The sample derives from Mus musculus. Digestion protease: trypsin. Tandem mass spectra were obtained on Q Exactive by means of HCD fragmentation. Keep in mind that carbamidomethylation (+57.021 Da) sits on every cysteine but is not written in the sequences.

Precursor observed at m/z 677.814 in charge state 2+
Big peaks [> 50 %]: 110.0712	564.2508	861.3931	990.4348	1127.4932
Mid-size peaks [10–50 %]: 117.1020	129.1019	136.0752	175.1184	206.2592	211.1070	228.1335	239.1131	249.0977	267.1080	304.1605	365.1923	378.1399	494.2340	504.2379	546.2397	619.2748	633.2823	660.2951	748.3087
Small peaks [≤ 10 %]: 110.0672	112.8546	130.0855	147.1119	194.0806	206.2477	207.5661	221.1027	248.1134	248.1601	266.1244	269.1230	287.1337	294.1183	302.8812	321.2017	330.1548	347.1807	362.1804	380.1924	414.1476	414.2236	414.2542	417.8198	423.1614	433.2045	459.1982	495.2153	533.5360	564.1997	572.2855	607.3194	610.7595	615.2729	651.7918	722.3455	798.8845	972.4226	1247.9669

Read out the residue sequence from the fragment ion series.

The precursor appears at m/z 677.814 with charge 2+; its neutral mass is 1353.613 Da.

y series, read from the C-terminus, beginning at water plus a proton (19.018):
y1 175.1184: +156.1006 = R
y2 304.1605: +129.0421 = E
y3 433.2045: +129.0440 = E
y4 504.2379: +71.0334 = A
y5 633.2823: +129.0444 = E
y6 748.3087: +115.0264 = D
y7 861.3931: +113.0844 = L/I
y8 990.4348: +129.0417 = E
y9 1127.4932: +137.0584 = H
The whole peptide (MH+) lies 227.13 above the last y ion, matching a gap consistent with A + R, or L/I + N, or Q + V

Reading from the N-terminal end, the b series starts at a proton (1.007):
b2 228.1335: +227.1262 = a gap consistent with A + R, or L/I + N, or Q + V
b3 365.1923: +137.0588 = H
b4 494.2340: +129.0417 = E
b5 607.3194: +113.0854 = L/I
b6 722.3455: +115.0261 = D

Combined: <227.1262>HELDEAEER. These steps give only the mass of each gap. L stands for leucine or isoleucine, which have the same mass.

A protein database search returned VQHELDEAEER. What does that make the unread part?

227.1262: VQ, 227.127 by calculation
Its calculated mass is 1353.616 Da, and the precursor gives 1353.613.

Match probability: 0.99
Fragment matches: y1 175.1184 | y2 304.1605 | y3 433.2045 | y4 504.2379 | y5 633.2823 | y6 748.3087 | y7 861.3931 | y8 990.4348 | y9 1127.4932 | y9^2 564.2508 | b2 228.1335 | b3 365.1923 | b4 494.2340 | b5 607.3194 | b6 722.3455 | y2-NH3 287.1337 | y5-H2O 615.2729 | y8-H2O 972.4226 | y10-H2O^2 619.2748 | b2-NH3 211.1070 | b3-H2O 347.1807 | int(HE-CO) 239.1131 | int(HE-H2O) 249.0977 | int(QH) 266.1244 | int(HE) 267.1080 | int(HEL-H2O) 362.1804 | int(HEL) 380.1924 | int(HELD) 495.2153 | imm. H 110.0712